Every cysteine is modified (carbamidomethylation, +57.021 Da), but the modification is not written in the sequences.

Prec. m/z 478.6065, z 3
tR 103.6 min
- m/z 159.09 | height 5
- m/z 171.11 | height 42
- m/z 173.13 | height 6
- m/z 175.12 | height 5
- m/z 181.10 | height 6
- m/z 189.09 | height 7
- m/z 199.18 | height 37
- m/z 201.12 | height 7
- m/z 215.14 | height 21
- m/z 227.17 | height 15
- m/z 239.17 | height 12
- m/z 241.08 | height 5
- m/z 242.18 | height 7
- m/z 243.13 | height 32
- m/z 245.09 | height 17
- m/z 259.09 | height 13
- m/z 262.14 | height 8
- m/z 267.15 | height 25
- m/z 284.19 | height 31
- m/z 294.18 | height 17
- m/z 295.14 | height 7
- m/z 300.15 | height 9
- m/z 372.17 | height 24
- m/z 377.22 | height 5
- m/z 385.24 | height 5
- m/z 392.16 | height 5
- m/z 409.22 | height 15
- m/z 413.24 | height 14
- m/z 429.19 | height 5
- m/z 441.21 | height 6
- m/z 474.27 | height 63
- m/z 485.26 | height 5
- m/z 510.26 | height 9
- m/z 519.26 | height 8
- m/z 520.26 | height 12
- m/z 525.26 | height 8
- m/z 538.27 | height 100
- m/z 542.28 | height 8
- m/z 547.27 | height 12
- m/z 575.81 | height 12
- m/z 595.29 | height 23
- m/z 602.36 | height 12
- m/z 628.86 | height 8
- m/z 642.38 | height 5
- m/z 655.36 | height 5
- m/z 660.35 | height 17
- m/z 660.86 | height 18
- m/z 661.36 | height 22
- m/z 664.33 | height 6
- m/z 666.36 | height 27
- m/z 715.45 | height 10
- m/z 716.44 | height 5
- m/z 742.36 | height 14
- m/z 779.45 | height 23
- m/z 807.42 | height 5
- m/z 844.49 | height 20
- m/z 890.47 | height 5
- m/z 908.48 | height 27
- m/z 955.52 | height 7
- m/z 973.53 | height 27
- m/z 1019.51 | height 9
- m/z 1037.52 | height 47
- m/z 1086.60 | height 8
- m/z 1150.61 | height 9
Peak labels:
b2	171.11
y2-NH3	201.12
b3	300.15
a4	385.24
b4	413.24
y12^2+	660.86
y12^2+ isotope	661.36
y8-H2O	890.47
y8	908.48
Matches:
* LGELLGKDVKM[Dioxidation]AK (prob. 35%)

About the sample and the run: Peptides were generated by digestion with trypsin. Acquisition was done on Q Exactive.